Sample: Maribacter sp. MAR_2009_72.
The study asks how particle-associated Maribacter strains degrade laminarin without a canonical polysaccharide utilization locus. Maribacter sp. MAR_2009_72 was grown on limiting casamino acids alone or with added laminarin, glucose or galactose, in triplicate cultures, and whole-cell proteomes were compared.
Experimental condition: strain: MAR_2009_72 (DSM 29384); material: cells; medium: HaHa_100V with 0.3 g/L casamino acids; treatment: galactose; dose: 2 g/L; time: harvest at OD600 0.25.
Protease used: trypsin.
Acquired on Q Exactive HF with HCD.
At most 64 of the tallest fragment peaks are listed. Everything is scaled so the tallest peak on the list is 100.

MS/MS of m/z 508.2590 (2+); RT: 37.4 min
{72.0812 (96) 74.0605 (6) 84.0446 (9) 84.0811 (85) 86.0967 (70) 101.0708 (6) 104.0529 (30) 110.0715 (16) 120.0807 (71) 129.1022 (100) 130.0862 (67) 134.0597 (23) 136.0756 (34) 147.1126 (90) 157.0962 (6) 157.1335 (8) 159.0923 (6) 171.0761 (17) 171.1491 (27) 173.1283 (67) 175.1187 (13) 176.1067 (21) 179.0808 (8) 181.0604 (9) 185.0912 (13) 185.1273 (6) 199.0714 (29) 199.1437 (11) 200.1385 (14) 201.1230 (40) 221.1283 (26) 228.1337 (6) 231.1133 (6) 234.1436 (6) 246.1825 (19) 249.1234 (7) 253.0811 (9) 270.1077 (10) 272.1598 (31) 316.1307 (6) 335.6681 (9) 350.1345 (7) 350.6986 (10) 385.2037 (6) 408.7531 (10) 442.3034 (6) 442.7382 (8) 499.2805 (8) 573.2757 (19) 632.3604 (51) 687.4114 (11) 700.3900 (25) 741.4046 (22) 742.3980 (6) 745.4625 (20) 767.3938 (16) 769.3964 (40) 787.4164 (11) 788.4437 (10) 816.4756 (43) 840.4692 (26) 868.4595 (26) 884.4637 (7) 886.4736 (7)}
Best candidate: FTADYALSK (prob. 90%)
Mods: none
Calculated monoisotopic mass: 1014.5022 Da
Explained intensity: 43%
Bond coverage: 3 of 8
What each peak is: 147.1126: y1; 234.1436: y2; 767.3938: y7; 249.1234: b2; 129.1022: y1-H2O; 130.0862: y1-NH3; 201.1230: y4-NH3++; 231.1133: b2-H2O; 221.1283: a2; 272.1598: internal ALS; 350.1345: internal ADY; 74.0605: imm. T; 84.0811: imm. K-NH3; 86.0967: imm. L/I; 120.0807: imm. F; 136.0756: imm. Y